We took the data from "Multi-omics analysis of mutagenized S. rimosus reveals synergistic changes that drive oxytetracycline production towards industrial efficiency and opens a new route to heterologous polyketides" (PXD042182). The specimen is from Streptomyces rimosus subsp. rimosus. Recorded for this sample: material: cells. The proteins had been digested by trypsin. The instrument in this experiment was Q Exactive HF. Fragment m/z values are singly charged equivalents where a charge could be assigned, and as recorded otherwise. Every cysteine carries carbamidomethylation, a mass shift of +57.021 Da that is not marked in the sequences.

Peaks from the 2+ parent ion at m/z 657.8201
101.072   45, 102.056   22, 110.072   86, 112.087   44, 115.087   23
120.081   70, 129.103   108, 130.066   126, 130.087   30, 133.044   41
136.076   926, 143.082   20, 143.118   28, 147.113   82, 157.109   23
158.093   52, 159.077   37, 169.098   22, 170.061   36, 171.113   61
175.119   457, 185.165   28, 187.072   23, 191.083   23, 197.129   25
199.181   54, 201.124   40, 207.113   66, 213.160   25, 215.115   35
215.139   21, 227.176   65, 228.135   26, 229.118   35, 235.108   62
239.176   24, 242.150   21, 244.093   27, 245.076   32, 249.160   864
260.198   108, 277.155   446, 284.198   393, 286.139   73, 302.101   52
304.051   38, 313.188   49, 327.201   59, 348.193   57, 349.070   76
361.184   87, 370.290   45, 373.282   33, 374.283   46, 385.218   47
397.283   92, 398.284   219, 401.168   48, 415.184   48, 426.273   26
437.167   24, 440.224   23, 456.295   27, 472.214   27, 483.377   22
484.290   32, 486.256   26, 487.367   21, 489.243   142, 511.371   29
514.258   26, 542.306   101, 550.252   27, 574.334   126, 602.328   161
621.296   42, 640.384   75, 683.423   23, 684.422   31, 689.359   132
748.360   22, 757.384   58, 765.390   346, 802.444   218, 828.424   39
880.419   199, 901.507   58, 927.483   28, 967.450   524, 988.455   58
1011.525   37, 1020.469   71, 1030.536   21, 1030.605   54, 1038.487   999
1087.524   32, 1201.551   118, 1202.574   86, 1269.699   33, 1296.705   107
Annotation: 175.119 (y1 +R); 361.184 (y3 +AD); 489.243 (y4 +Q); 602.328 (y5 +L); 765.390 (y6 +Y); 880.419 (y7 +D); 967.450 (y8 +S); 1038.487 (y9 +A); 1201.551 (y10 +Y); 277.155 (b2 +LY); 348.193 (b3 +A); 550.252 (b5 +SD); 157.109 (y1-H2O); 158.093 (y1-NH3); 472.214 (y4-NH3); 748.360 (y6-NH3); 1020.469 (y9-H2O); 249.160 (a2); 159.077 (int(AS)); 187.072 (int(AD)); 207.113 (int(YA-CO)); 235.108 (int(YA)); 242.150 (int(LQ)); 313.188 (int(LQA)); 437.167 (int(YASD)); 101.072 (imm(Q)); 112.087 (imm(R-NH3)); 136.076 (imm(Y))
Interpretation: LYASDYLQADR (99%)
Modified residues: none
Chemical formula: C58H87N15O20
Precursor mass error: +0.4 ppm
Bonds covered: 9 of 10
Protein match: Calcineurin-like phosphoesterase (SRIMR7_00745, A0ABY3YSV6)
Location: 225-235
Protein's organism: Streptomyces rimosus
Order taken from the database: A9-D10